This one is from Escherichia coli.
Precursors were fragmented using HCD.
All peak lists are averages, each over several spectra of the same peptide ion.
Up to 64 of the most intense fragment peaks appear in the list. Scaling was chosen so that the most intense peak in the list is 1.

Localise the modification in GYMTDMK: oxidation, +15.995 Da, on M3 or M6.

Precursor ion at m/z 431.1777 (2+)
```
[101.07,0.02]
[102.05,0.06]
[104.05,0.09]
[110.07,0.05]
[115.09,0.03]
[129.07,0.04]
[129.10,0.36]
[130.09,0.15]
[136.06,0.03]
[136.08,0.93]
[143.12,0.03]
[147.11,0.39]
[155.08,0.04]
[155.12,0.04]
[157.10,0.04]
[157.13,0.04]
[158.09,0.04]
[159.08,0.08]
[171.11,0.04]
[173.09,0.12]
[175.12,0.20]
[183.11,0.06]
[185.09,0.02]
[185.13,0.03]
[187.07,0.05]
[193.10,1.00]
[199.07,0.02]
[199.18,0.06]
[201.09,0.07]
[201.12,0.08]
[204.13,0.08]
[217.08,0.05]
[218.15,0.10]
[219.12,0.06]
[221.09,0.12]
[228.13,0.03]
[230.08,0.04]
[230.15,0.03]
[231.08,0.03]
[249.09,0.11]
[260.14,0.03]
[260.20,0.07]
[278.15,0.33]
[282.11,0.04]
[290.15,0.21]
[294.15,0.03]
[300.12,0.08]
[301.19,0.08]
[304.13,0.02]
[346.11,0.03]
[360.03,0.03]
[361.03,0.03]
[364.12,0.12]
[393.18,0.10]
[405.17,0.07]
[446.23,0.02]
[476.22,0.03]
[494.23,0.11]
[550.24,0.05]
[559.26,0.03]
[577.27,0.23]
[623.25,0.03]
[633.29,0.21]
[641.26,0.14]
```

There is a fit between y2 at 278.15, y3 at 393.18 and y4 at 494.23 and M3, and none between y2 at 278.15, y3 at 393.18 and y4 at 494.23 and M6. So it is M3: GYM[Oxidation]TDMK.

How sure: 99%
Labelled peaks: 104.05 -> imm. M | 129.10 -> y1-H2O | 130.09 -> y1-NH3 | 136.08 -> imm. Y | 147.11 -> y1 | 193.10 -> a2 | 199.07 -> int(TD-H2O) | 217.08 -> int(TD) | 221.09 -> b2 | 231.08 -> int(M[Oxidation]T-H2O) | 249.09 -> int(M[Oxidation]T) | 260.14 -> y2-H2O | 278.15 -> y2 | 304.13 -> b3-CH4SO | 346.11 -> int(M[Oxidation]TD-H2O) | 364.12 -> int(M[Oxidation]TD) | 393.18 -> y3 | 405.17 -> b4-CH4SO | 476.22 -> y4-H2O | 494.23 -> y4 | 577.27 -> y5-CH4SO | 623.25 -> y5-H2O | 641.26 -> y5